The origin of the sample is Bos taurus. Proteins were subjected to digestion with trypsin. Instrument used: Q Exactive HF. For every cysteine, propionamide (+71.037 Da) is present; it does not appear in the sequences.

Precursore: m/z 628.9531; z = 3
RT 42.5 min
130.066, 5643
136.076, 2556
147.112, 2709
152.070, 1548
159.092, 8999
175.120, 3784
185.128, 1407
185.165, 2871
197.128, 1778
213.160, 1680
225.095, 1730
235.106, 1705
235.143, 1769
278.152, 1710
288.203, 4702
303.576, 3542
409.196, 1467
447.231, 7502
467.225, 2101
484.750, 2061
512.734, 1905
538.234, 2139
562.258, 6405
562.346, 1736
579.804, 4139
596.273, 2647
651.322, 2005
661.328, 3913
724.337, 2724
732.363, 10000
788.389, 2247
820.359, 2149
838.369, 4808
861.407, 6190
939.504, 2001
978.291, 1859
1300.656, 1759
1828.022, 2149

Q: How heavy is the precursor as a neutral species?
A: First m/z − 1.00728, then × 3: 1883.837 Da.

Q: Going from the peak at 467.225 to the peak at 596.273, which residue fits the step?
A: That is a gap of 129.048, so it matches glutamate (E) (residue mass 129.043).

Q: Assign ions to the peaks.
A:
- y1 +R, 175.12
- y4 +GSQ, 447.23
- y5 +D, 562.26
- y6 +V, 661.33
- y7 +A, 732.36
- y8 +E, 861.41
- b2 +HS, 225.10
- b4 +EL, 467.23
- b5 +E, 596.27
- b7 +QN, 838.37
- b7-H2O, 820.36
- immonium W, 159.09

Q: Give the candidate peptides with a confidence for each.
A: HSELEQNWEAVDGSQR
Confidence in the match: secure, 99%

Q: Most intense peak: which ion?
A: Identity of m/z 732.363: y7 - the last 7 residues (AVDGSQR), charge 1+.

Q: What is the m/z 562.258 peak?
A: The ion y5 gives the peak at m/z 562.258; it corresponds to the last 5 residues (DGSQR), charge 1+.